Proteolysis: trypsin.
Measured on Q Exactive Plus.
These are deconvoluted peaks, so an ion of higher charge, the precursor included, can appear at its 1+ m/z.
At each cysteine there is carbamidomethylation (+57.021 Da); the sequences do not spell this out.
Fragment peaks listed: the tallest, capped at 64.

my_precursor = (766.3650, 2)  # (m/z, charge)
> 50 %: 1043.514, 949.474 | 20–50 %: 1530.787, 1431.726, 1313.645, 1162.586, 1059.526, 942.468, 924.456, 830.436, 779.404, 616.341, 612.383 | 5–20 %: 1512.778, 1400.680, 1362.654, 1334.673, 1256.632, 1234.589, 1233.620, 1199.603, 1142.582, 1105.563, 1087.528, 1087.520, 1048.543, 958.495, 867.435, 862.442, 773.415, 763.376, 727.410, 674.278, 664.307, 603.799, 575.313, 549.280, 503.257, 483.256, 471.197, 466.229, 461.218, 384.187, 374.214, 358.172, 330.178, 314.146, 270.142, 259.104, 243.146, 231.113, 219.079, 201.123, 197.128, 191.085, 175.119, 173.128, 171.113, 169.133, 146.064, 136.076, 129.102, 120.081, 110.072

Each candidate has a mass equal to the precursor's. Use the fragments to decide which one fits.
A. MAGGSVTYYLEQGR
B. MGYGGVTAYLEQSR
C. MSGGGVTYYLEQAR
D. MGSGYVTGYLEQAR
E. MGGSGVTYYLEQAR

C, which is MSGGGVTYYLEQAR. Ion types: b and y; matched: 2 for A, 2 for B, 13 for C, 8 for D and 10 for E.

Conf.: 99%
Peak identities: 136.076 [imm(Y)] | 175.119 [y1+] | 191.085 [a2+] | 219.079 [b2+] | 259.104 [int(SGGG)] | 374.214 [y3+] | 471.197 [b6-H2O+] | 503.257 [y4+] | 616.341 [y5+] | 779.404 [y6+] | 924.456 [y7-H2O+] | 942.468 [y7+] | 1043.514 [y8+] | 1142.582 [y9+] | 1199.603 [y10+] | 1256.632 [y11+] | 1313.645 [y12+] | 1400.680 [y13+]